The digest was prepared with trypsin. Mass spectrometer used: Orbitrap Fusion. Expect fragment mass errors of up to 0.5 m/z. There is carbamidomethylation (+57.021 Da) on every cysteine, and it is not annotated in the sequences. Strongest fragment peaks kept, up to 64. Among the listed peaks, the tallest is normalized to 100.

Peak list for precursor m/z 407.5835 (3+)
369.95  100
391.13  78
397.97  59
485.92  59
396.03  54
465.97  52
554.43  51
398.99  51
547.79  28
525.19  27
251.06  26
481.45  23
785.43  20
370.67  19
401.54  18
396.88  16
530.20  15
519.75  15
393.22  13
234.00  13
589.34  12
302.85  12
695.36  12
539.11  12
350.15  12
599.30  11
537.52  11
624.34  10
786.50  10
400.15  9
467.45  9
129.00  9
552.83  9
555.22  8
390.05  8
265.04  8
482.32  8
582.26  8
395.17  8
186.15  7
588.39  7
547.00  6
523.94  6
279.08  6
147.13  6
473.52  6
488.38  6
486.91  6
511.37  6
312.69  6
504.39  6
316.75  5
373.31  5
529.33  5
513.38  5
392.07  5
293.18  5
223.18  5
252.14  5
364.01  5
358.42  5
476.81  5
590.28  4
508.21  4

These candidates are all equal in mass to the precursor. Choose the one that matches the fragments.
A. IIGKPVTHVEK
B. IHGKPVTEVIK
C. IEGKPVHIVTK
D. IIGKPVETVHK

B: IHGKPVTEVIK. The b and y ion matches total 4 for A, 11 for B, 8 for C and 3 for D.

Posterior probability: 0.99
Ion assignments:
| m/z | ion |
|---|---|
| 369.95 | y10(3+) |
| 485.92 | y9(2+) |
| 554.43 | y10(2+) |
| 251.06 | b2 |
| 481.45 | b9(2+) |
| 785.43 | y7 |
| 393.22 | y7(2+) |
| 589.34 | y5 |
| 786.50 | y7 M+1 |
| 129.00 | y1-H2O |
| 147.13 | y1 |
| 488.38 | y4 |
| 316.75 | b6(2+) |
| 223.18 | a2 |
| 590.28 | y5 M+1 |